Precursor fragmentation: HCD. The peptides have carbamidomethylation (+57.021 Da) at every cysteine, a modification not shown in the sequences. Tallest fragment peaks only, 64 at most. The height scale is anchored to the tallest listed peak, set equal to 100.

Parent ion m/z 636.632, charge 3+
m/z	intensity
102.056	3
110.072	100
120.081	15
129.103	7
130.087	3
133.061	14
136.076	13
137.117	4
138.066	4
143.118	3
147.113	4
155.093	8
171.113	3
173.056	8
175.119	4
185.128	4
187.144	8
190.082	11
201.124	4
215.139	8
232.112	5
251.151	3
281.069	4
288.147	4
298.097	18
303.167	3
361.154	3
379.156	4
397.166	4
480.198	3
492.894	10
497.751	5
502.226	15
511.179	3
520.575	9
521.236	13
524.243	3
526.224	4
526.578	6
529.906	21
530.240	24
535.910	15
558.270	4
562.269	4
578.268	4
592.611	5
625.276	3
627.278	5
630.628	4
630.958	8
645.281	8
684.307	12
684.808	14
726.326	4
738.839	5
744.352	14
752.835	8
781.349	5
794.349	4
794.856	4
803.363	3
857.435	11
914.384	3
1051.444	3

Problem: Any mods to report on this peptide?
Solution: No, none to report.

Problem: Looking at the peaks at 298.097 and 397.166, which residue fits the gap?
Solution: The gap equals 99.069 and corresponds to valine (V), which has a residue mass of 99.068.

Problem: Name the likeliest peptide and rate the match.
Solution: HCVTFVLHEEDHTLGN - 99%

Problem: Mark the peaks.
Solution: 110.072 imm. H, 298.097 b2, 120.081 imm. F, 133.061 y1, 684.808 b11++ isotope, 744.352 b6, 684.307 b11++, 190.082 y2, 857.435 b7, 645.281 b5, 630.958 prec-NH3+++, 173.056 y2-NH3, 215.139 internal-TL, 187.144 internal-TL-CO, 752.835 b12++, 627.278 b5-H2O, 497.751 b8++, 794.856 b13-H2O++ isotope, 526.224 y9++, 201.124 internal-VT, 794.349 b13-H2O++, 397.166 b3, 630.628 prec-H2O+++, 379.156 b3-H2O, 562.269 b9++, 914.384 y8, 171.113 internal-LG, 1051.444 y9, 511.179 internal-HEED, 480.198 b4-H2O, 303.167 y3, 361.154 internal-CVT, 524.243 y5-NH3, 251.151 internal-LH, 143.118 internal-LG-CO, 803.363 b13++, 102.056 imm. E

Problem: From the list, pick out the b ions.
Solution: b2, b3, b5, b6, b7, b8, b9, b11, b12 and b13.

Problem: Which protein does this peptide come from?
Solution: DNA-directed RNA polymerases I and III subunit RPAC2 (POLR1D, P0DPB6), residues 38 to 53.

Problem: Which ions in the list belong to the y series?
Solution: y1, y2, y3, y8 and y9.

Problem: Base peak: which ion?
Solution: m/z 110.072 corresponds to imm. H, i.e. the immonium ion of histidine.